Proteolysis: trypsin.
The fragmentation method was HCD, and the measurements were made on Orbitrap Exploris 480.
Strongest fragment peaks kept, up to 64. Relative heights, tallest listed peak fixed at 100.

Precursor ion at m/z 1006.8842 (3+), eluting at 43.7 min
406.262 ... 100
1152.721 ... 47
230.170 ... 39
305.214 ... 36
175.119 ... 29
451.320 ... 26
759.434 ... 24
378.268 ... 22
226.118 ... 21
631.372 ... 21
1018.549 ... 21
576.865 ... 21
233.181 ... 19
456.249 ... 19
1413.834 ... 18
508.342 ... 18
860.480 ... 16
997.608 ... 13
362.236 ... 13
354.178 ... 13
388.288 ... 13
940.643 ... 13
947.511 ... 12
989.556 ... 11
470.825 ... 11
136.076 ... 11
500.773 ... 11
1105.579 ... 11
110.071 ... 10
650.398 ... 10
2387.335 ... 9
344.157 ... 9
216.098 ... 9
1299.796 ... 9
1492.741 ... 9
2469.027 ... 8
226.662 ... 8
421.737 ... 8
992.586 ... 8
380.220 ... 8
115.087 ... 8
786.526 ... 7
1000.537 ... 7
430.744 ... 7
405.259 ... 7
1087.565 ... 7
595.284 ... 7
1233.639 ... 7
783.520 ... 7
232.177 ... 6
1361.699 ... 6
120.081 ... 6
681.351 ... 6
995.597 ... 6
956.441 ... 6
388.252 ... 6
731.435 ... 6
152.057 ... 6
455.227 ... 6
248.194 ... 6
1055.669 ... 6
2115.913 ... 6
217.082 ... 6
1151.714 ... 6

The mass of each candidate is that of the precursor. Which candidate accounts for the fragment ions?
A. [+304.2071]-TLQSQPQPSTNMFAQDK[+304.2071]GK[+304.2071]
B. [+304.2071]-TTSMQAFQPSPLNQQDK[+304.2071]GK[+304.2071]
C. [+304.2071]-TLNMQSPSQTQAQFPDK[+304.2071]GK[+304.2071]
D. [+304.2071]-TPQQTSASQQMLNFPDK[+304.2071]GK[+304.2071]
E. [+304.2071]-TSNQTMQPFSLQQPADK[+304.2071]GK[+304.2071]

D

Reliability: almost certain
Peak assignments: y(1) (451.320), y(2) (508.342), y(3) (940.643), y(3) 2+ (470.825), y(4) (1055.669), y(5) (1152.721), y(5) 2+ (576.865), y(6) (1299.796), y(6) 2+ (650.398), y(7) (1413.834), b(1) (406.262), b(3) (631.372), b(4) (759.434), b(5) (860.480), b(6) (947.511), b(7) (1018.549), b(8) (1105.579), b(9) (1233.639), b(10) (1361.699), b(11) (1492.741), b(7)-H2O (1000.537), b(8)-H2O (1087.565), a(1) (378.268), a(4) (731.435), SQ internal (216.098), PQ internal (226.118), SQQ internal (344.157), PQQ internal (354.178), PQQT internal (455.227), imm. F (120.081), tag ion (305.214)